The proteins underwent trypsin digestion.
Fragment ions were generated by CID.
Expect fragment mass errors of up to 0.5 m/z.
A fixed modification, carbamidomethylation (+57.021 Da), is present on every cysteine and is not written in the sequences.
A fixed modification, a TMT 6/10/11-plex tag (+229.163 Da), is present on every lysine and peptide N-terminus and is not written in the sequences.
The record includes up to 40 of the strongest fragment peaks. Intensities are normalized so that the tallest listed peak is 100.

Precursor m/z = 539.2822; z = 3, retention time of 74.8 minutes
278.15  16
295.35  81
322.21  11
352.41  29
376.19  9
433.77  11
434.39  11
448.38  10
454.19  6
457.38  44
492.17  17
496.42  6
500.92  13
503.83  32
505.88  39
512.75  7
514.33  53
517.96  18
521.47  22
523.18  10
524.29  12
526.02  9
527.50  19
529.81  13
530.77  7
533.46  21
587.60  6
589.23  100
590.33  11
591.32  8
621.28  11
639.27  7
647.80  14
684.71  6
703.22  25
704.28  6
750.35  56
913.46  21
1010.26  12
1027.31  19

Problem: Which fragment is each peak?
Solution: 322.21 y2 +FR, 492.17 y4 +GI, 589.23 y5 +P, 295.35 y5++, 703.22 y6 +N, 352.41 y6++, 433.77 y7++ +Y, 621.28 b3 +YLD, 750.35 b4 +E, 913.46 b5 +Y, 457.38 b5++, 1027.31 b6 +N, 514.33 b6++, 647.80 b9++ +PGI, 448.38 b5-H2O++, 533.46 precursor-H2O+++, 590.33 y5 isotope, 704.28 y6 isotope

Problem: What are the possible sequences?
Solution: YLDEYNPGIFR
Match confidence: 99%

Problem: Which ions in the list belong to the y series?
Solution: y2, y4, y5, y6 and y7.

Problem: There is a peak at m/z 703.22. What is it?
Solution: At m/z 703.22: y6, corresponding to the last 6 residues (NPGIFR), charge 1+.